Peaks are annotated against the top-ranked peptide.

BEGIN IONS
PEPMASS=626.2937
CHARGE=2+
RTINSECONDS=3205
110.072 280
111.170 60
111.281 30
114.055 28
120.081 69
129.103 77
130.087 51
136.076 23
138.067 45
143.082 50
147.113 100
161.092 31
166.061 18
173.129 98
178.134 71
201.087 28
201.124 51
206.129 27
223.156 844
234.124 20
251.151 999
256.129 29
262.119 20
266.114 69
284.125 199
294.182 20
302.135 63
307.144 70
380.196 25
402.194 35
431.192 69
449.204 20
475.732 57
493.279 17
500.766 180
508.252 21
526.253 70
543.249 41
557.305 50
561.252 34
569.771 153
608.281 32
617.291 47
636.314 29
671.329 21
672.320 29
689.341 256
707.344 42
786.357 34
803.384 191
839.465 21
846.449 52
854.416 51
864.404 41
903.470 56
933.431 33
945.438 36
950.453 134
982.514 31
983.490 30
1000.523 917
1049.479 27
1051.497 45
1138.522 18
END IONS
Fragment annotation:
  689.341 y5
  284.125 b3-H2O
  803.384 y6
  569.771 y9²⁺
  950.453 y7
  147.113 y1
  129.103 y1-H2O
  307.144 y2
  526.253 y8²⁺
  120.081 immonium F
  431.192 b4-H2O
  302.135 b3
  475.732 y7²⁺
  130.087 y1-NH3
  617.291 precursor-H2O²⁺
  1051.497 y8
  945.438 b8
  402.194 y6²⁺
  561.252 y9-NH3²⁺
  786.357 y6-NH3
  933.431 y7-NH3
  672.320 y5-NH3
  114.055 b1
  201.087 b2
  671.329 y5-H2O
  449.204 b4
  1138.522 y9
Possible peptides:
  (ac)-ASTFNPREC(cam)K (very strong)
Modified residues: acetylation on the N-terminus and carbamidomethylation on C9
Molecular formula: C52H82N16O18S
Precursor error: +1.2 ppm
Bonds covered: 7 of 9
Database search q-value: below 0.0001
Protein match: Na(+)/H(+) exchange regulatory cofactor NHE-RF3 (Pdzk1, Q9JIL4)
Residues: 2-11
Protein's organism: Mus musculus
Observed mass: 1250.573 Da
Looks chimeric with: HLPGPQQQAFK, charge 2, m/z 625.84; its peaks: b2 251.151, y2 294.182, y4 493.279, y7 846.449, y8 903.470, y9 1000.523

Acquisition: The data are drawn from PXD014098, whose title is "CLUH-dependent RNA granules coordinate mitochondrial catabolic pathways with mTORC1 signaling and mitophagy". In terms of species, the sample is from Mus musculus. Conditions of this sample: material: primary hepatocytes; genotype: liver-specific Cluh knockout. Cleaved with trypsin. The instrument was Q Exactive, and the fragmentation method was HCD.